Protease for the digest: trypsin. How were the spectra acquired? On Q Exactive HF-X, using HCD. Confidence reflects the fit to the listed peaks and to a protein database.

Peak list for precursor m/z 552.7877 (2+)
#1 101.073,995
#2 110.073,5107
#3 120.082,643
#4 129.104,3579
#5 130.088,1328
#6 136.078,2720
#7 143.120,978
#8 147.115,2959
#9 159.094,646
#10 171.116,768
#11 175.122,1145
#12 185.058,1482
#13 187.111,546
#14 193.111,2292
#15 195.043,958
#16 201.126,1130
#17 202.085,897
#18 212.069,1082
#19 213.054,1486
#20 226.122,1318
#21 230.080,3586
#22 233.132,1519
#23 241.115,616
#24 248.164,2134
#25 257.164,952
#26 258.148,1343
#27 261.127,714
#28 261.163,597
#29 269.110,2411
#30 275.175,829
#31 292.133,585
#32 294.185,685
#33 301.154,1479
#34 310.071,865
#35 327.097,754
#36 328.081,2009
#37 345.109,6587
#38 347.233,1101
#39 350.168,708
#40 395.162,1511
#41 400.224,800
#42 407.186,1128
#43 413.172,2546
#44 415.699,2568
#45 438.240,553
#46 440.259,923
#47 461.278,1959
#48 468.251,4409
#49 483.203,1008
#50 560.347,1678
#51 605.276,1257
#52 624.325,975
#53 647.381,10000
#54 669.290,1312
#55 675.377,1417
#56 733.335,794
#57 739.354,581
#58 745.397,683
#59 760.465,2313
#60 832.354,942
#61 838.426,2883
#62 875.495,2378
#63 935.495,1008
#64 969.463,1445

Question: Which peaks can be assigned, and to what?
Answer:
  147.115 y1 +K
  248.164 y2 +T
  347.233 y3 +V
  461.278 y4 +N
  560.347 y5 +V
  647.381 y6 +S
  760.465 y7 +I
  875.495 y8 +D
  230.080 b2 +DN
  345.109 b3 +D
  129.104 y1-H2O
  130.088 y1-NH3
  212.069 b2-H2O
  213.054 b2-NH3
  327.097 b3-H2O
  328.081 b3-NH3
  202.085 a2
  301.154 int. SVN
  400.224 int. SVNV

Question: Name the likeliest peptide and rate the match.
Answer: DNDISVNVTK
Est. probability: 0.99
Probably co-isolated: HMVDWYQK, charge 2, m/z 553.77; its peaks: b2 269.110, y2 275.175, y3 438.240, y4 624.325, b5 669.290, y5 739.354, b6 832.354, y6 838.426, y7 969.463